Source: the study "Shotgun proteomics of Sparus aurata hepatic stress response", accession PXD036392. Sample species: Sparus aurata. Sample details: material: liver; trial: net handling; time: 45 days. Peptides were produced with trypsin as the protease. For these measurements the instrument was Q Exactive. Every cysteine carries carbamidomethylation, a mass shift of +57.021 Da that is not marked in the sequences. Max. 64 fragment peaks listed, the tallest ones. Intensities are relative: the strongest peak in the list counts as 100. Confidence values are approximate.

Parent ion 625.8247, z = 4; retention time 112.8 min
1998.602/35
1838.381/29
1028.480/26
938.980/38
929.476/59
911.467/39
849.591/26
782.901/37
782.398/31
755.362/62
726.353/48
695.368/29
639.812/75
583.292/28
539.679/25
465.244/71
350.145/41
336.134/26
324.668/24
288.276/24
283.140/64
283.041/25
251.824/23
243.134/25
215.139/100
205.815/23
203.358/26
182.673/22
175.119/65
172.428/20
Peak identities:
- y1 +R, 175.119
- y8, 929.476
- y8++, 465.244
- y11++ +PHD, 639.812
- y14++ +LAT, 782.398
- y17++ +EAL, 938.980
- b2 +EL, 243.134
- y8-H2O, 911.467
- a2, 215.139
- int PAN, 283.140
- int PHD, 350.145
- y14++ M+1, 782.901
Match: ELPANVEALLATPHDPLADRSDR
How sure: fairly confident, 90%
Modifications: none
Formula: C107H174N32O37
Calculated mass: 2499.2718 Da
Precursor error: -0.8 ppm
Intensity explained: 55%
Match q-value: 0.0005
Protein match: Major vault protein (MVP, A0A671WGR6)
Organism: Sparus aurata